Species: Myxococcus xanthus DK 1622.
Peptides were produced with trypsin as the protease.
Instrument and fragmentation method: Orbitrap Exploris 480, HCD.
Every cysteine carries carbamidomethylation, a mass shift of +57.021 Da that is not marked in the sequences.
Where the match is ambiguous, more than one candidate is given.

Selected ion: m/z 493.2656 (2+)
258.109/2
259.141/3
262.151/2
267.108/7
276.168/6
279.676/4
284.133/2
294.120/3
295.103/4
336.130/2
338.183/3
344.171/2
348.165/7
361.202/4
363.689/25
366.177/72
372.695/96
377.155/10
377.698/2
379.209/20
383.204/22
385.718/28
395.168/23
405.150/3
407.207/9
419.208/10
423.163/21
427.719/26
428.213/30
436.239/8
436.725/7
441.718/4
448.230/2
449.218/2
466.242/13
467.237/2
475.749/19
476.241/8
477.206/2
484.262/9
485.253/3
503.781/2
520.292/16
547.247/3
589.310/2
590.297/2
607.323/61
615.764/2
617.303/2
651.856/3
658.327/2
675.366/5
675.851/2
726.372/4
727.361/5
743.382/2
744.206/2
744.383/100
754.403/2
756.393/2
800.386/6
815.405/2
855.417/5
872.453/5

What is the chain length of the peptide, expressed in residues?
Its length is 8 residues.

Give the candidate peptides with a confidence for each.
LQHSLMTR
Posterior probability: 0.99
Alternative assignments: none

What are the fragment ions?
| m/z | ion |
|---|---|
| 276.168 | y2+ |
| 407.207 | y3+ |
| 520.292 | y4+ |
| 607.323 | y5+ |
| 744.383 | y6+ |
| 372.695 | y6++ |
| 436.725 | y7++ |
| 379.209 | b3+ |
| 466.242 | b4+ |
| 259.141 | y2-NH3+ |
| 589.310 | y5-H2O+ |
| 590.297 | y5-NH3+ |
| 726.372 | y6-H2O+ |
| 727.361 | y6-NH3+ |
| 363.689 | y6-H2O++ |
| 855.417 | y7-NH3+ |
| 427.719 | y7-H2O++ |
| 428.213 | y7-NH3++ |
| 361.202 | b3-H2O+ |
| 448.230 | b4-H2O+ |
| 449.218 | b4-NH3+ |
| 484.262 | parent-H2O++ |
| 338.183 | int HSL |

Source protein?
Aspartate--tRNA(Asp/Asn) ligase (aspS, Q1D3C3), residues 144 to 151.

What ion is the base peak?
m/z 744.383 represents y6+, namely the last 6 residues (HSLMTR), charge 1+.

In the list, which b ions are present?
b3 and b4.